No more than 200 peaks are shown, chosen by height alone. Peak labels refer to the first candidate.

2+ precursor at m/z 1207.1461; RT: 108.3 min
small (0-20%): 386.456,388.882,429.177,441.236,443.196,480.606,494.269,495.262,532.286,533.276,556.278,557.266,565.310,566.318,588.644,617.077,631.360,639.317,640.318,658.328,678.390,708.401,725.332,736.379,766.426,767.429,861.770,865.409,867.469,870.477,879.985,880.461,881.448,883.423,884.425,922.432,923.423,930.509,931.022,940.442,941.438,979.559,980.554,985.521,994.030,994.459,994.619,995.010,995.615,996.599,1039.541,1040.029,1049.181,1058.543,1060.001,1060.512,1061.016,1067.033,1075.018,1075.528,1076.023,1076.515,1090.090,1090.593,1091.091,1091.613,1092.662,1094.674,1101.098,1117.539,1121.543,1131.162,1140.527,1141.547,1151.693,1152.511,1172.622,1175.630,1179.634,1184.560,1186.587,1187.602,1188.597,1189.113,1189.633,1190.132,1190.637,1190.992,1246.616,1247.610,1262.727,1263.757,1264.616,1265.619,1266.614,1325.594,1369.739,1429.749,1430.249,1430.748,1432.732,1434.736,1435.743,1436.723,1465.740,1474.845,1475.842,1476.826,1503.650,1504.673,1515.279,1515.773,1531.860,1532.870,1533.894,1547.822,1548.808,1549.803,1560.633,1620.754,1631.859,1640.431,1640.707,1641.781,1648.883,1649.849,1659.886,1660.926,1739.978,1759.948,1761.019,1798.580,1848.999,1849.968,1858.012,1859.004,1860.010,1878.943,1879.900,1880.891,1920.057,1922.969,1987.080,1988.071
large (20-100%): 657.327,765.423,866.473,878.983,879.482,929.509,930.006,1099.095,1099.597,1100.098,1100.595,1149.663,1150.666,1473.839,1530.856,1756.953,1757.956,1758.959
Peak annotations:
  441.236 int PIET
  443.196 int CPIE
  494.269 y4
  556.278 b5
  565.310 y5
  566.318 y5 iso1
  639.317 b6-H2O
  640.318 b6-H2O iso1
  657.327 b6
  658.328 b6 iso1
  678.390 y6
  736.379 b7-H2O
  765.423 y7
  766.426 y7 iso1
  767.429 y7 iso2
  865.409 b8-H2O
  866.473 y8
  867.469 y8 iso1
  870.477 y17-NH3²⁺
  878.983 y17²⁺
  879.482 y17²⁺ iso1
  879.985 y17²⁺ iso2
  883.423 b8
  884.425 b8 iso1
  922.432 b9-H2O
  929.509 y18²⁺
  930.006 y18²⁺ iso1
  930.509 y18²⁺ iso2
  940.442 b9
  941.438 b9 iso1
  979.559 y9
  980.554 y9 iso1
  985.521 y19-NH3²⁺
  994.030 y19²⁺
  1090.090 y21-H2O²⁺
  1090.593 y21-H2O²⁺ iso1
  1091.091 y21-H2O²⁺ iso2
  1099.095 y21²⁺
  1099.597 y21²⁺ iso1
  1100.098 y21²⁺ iso2
  1100.595 y21²⁺ iso3
  1149.663 y11
  1150.666 y11 iso1
  1246.616 b12-H2O
  1247.610 b12-H2O iso1
  1262.727 y12
  1264.616 b12
  1265.619 b12 iso1
  1266.614 b12 iso2
  1434.736 b14
  1435.743 b14 iso1
  1473.839 y14
  1474.845 y14 iso1
  1475.842 y14 iso2
  1530.856 y15
  1531.860 y15 iso1
  1532.870 y15 iso2
  1547.822 b15
  1631.859 b16-NH3
  1648.883 b16
  1659.886 y16
  1756.953 y17
  1757.956 y17 iso1
  1758.959 y17 iso2
  1759.948 y17 iso3
  1848.999 b18
  1858.012 y18
  1859.004 y18 iso1
  1860.010 y18 iso2
  1987.080 y19
  1988.071 y19 iso1
Best candidate: ICPIETPEGPNIGLITSLATFAR
ID confidence: 99%
Modified residues: none | Elemental formula: C108H177N27O33S | Precursor mass error: +2.2 ppm | Intensity explained: 77% | Bond coverage: 15 of 22

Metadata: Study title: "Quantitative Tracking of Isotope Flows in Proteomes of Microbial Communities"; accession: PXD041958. The enzyme used for digestion was trypsin. The measurements used LTQ Orbitrap Velos as the mass spectrometer and CID for fragmentation.